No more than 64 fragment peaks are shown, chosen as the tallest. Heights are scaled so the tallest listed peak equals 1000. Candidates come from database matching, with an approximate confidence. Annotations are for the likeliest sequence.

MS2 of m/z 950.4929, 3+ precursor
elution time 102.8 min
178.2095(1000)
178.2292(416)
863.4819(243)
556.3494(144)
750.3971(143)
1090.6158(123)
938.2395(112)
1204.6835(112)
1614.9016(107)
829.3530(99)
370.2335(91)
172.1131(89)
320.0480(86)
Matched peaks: 750.3971 y7, 863.4819 y8 +I, 1090.6158 y10 +NI, 556.3494 b4
Peptide candidates:
1) K(+114.04)ISIPVDISDSDMMLNIINSSITTK [0.60]
2) other [0.40]

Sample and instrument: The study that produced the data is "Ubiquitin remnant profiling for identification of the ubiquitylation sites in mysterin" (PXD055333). Sample from Homo sapiens. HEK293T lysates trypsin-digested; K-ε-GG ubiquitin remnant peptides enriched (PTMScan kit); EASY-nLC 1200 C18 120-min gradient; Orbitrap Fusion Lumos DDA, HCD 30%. The sample: strain: HEK293T; material: cells; extract: K-ε-GG ubiquitin remnant peptide enrichment. The sample was digested using trypsin. MS instrument: Orbitrap Fusion Lumos | fragmentation: HCD.